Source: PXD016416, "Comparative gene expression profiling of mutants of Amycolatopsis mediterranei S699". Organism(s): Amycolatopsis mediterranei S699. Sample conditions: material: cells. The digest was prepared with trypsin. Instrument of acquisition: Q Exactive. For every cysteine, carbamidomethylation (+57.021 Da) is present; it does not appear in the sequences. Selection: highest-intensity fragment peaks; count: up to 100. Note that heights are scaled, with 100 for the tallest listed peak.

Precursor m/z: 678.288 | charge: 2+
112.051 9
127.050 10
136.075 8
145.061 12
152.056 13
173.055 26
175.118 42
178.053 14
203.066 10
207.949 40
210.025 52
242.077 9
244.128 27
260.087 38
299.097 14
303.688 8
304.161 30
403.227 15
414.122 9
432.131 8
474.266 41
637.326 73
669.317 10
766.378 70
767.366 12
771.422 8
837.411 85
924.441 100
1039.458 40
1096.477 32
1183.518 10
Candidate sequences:
#1 GDSGDSAEYAVER (secure)
Calculated mass: 1354.5637 Da | Matched intensity: 77% | Cleavages seen: 11 of 12 | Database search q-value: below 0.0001 | Organism: Amycolatopsis mediterranei | Observed mass: 1354.561 Da
Peaks accounted for: 924.441 is y(8), 837.411 is y(7), 637.326 is y(5), 766.378 is y(6), 175.118 is y(1), 474.266 is y(4), 1039.458 is y(9), 260.087 is b(3), 1096.477 is y(10), 304.161 is y(2), 173.055 is b(2), 403.227 is y(3), 299.097 is b(4)-H2O, 145.061 is a(2), 203.066 is int DS, 1183.518 is y(11), 414.122 is b(5)-H2O, 242.077 is b(3)-H2O, 136.075 is immonium Y, 432.131 is b(5)